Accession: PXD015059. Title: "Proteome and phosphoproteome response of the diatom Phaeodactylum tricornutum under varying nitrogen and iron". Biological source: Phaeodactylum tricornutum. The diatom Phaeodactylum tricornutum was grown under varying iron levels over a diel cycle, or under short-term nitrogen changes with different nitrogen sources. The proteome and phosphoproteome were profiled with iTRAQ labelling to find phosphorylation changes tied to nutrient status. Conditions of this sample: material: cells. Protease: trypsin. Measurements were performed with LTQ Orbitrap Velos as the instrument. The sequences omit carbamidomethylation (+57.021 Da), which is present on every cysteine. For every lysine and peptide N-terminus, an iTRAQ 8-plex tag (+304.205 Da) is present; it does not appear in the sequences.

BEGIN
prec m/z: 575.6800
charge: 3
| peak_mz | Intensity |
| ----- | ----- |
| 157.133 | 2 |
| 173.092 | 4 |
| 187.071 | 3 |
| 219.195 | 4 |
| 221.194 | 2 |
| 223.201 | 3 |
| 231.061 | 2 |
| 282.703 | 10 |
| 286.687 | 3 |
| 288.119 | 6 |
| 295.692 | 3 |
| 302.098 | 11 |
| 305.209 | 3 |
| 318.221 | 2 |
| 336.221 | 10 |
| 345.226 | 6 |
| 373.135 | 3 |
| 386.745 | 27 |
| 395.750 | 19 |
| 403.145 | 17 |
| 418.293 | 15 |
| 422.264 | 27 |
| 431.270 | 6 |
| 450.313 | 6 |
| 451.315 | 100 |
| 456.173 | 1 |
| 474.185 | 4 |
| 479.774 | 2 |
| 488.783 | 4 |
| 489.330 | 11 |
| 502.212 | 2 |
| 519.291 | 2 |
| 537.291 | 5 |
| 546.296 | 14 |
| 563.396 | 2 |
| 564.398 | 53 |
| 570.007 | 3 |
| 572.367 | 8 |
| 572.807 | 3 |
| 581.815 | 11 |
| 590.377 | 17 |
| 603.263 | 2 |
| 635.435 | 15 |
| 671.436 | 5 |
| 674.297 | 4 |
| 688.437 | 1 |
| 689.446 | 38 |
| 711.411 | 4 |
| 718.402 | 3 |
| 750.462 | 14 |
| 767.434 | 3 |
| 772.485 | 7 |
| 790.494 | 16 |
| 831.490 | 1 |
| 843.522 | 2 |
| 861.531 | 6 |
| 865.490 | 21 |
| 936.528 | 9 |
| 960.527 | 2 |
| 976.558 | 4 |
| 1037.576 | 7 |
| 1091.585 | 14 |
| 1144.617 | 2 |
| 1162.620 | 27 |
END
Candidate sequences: {"LREQQGGSIK picked at isotope +1": "85%"}
Modifications: only the fixed ones | Formula: C60[13C]14H130N22[15N]2O22 | Theoretical neutral mass: 1723.0202 Da | Intensity explained: 29% | Source protein: Histidine--tRNA ligase, cytoplasmic (PTTT1_LOCUS33023, A0A8J9T006) | Protein positions: 335-344 | Protein's organism: Phaeodactylum tricornutum | Observed mass: 1724.018 Da (M+1 peak)
Marked peaks: y_1 at 451.32 | y_2 at 564.40 | y_2^2 at 282.70 | b_1 at 418.29 | b_4 at 831.49 | cleaved tag at 305.21